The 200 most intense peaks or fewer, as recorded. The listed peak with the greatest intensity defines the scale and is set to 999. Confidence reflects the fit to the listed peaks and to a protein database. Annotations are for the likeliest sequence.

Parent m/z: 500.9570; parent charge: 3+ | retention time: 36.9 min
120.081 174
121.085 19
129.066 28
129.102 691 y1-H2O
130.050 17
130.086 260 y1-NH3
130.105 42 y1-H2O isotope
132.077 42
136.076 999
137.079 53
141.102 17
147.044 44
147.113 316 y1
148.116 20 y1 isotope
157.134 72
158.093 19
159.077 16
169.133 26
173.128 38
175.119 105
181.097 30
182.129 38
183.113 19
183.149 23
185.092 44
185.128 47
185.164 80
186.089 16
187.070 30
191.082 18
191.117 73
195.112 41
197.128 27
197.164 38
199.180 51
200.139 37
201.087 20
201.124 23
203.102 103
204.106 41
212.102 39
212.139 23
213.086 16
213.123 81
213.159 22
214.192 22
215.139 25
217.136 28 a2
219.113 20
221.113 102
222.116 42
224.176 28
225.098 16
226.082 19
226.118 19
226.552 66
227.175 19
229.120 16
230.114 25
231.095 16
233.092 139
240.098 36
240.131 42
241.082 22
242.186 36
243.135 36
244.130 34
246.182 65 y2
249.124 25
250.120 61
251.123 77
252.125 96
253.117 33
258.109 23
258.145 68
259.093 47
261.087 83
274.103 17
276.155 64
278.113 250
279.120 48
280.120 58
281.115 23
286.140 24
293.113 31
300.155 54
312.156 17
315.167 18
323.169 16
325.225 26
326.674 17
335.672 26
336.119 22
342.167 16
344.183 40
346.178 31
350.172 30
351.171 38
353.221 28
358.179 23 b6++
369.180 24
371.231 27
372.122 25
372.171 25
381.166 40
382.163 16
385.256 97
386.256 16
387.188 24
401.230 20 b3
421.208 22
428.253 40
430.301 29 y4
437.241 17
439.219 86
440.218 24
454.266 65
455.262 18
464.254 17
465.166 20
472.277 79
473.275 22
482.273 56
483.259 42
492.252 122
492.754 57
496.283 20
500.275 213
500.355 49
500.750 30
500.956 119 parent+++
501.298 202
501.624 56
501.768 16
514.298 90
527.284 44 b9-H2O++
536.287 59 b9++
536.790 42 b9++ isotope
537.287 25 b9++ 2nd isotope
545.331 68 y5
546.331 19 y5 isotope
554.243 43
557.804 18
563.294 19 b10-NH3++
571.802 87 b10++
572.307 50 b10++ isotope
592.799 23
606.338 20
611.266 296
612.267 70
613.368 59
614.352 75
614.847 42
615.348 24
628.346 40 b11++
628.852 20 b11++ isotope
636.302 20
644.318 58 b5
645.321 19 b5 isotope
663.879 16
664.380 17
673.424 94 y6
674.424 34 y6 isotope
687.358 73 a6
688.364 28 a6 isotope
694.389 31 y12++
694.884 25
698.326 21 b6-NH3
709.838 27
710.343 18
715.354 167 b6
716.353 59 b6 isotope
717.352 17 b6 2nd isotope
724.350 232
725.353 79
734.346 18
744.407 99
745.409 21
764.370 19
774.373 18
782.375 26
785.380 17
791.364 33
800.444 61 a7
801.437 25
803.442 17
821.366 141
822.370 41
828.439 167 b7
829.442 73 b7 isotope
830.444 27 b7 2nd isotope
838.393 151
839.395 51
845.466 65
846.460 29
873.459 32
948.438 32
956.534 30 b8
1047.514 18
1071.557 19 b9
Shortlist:
1. LMRENALKDALVK: very strong
Modified residues: none | Calculated monoisotopic mass: 1499.8494 Da | Share of listed intensity explained: 27% | Bonds covered: 10 of 12 | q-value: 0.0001 | Observed mass: 1499.849 Da

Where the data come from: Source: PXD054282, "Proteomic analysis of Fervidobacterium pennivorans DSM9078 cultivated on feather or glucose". Derived from Fervidobacterium pennivorans DSM 9078. The sample: strain: DSM 9078; genome: CP003260. Digestion enzyme: trypsin. Instrument for these spectra: Orbitrap Exploris 480.